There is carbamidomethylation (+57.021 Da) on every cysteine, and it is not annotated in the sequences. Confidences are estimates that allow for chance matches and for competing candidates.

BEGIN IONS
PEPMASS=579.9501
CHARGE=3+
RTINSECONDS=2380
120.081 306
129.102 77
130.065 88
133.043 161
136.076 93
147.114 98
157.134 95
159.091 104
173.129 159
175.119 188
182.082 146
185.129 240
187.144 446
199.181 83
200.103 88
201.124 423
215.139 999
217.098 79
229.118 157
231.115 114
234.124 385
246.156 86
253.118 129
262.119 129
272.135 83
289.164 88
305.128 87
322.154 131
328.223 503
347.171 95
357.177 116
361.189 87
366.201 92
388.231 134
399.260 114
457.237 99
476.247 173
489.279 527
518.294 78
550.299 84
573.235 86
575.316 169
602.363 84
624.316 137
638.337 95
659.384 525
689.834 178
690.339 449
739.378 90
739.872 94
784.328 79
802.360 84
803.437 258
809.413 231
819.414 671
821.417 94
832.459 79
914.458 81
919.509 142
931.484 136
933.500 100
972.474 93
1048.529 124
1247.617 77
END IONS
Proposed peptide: QFAQDETVCGITVNR (prob. 90%)
Formula: C72H116N22O26S | Intensity explained: 26% | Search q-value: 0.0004 | Order not fixed by the main ion series: Q1-A3, Q4-V8
Matched peaks: 120.081 is imm. F | 133.043 is imm. C(cam) | 175.119 is y1 | 272.135 is y2-NH3 | 289.164 is y2 | 347.171 is b3 | 388.231 is y3 | 489.279 is y4 | 573.235 is b5-NH3 | 602.363 is y5 | 659.384 is y6 | 819.414 is y7

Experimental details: Enzymatic digestion was performed using trypsin. Fragmentation | HCD.